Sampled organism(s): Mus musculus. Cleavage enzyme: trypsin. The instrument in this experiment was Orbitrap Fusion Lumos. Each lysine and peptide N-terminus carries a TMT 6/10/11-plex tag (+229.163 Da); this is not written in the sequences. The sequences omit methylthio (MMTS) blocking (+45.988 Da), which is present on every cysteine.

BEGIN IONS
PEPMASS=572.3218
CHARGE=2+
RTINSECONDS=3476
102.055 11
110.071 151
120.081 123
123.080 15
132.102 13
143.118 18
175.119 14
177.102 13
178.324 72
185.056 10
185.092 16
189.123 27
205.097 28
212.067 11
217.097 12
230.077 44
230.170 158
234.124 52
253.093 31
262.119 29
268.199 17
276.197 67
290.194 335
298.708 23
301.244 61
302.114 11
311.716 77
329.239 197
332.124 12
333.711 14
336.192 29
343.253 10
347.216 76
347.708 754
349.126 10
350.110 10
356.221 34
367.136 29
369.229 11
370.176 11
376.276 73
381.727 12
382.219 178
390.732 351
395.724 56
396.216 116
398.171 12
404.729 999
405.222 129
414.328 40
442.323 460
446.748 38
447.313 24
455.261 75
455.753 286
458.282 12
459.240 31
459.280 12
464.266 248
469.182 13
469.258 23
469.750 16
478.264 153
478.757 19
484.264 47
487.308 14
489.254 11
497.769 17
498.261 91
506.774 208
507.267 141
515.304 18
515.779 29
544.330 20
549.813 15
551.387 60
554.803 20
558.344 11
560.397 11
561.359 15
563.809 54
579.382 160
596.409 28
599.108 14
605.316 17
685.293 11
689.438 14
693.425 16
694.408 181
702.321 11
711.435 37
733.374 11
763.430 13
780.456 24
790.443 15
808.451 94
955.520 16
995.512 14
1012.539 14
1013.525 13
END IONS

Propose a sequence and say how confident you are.
VIHDNFGI (confidence 99%)

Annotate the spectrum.
132.102 → y(1)
189.123 → y(2)
336.192 → y(3)
702.321 → y(6)
329.239 → b(1)
442.323 → b(2)
579.382 → b(3)
694.408 → b(4)
347.708 → b(4)(2+)
808.451 → b(5)
404.729 → b(5)(2+)
955.520 → b(6)
478.264 → b(6)(2+)
1012.539 → b(7)
506.774 → b(7)(2+)
685.293 → y(6)-NH3
790.443 → b(5)-H2O
395.724 → b(5)-H2O(2+)
396.216 → b(5)-NH3(2+)
469.258 → b(6)-H2O(2+)
469.750 → b(6)-NH3(2+)
995.512 → b(7)-NH3
497.769 → b(7)-H2O(2+)
498.261 → b(7)-NH3(2+)
301.244 → a(1)
414.328 → a(2)
551.387 → a(3)
780.456 → a(5)
563.809 → precursor-NH3(2+)
177.102 → internal FG-CO
205.097 → internal FG
230.077 → internal DN
234.124 → internal NF-CO
253.093 → internal HD
262.119 → internal NF
367.136 → internal HDN
110.071 → immonium H
120.081 → immonium F
230.170 → cleaved tag

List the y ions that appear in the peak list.
y1, y2, y3 and y6.